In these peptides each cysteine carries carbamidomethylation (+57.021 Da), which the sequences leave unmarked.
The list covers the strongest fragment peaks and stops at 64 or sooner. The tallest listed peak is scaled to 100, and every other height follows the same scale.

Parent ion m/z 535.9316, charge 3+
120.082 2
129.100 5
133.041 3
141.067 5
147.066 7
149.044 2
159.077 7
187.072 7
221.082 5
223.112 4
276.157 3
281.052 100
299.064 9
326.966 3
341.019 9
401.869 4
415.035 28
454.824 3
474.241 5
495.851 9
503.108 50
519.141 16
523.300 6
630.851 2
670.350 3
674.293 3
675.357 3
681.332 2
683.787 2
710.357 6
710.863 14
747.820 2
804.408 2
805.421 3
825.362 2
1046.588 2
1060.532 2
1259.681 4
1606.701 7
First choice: GECDVIKEGEGVVSK, good
Chemical formula: C66H112N18O26S; Calculated monoisotopic mass: 1604.7716 Da; Precursor mass error: +0.9 ppm
Peak identities:
  187.072 b2
  159.077 a2
  523.300 y10++
  710.357 y13++
  129.100 y1-H2O
  1259.681 y12
  133.041 immonium C(cam)
  674.293 b6
  675.357 y7
  804.408 y8

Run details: Sample conditions: organism: Schwanniomyces etchellsii; strain: CECT 11406; material: yeast cells. The digestion used trypsin. The instrument was TripleTOF 6600+.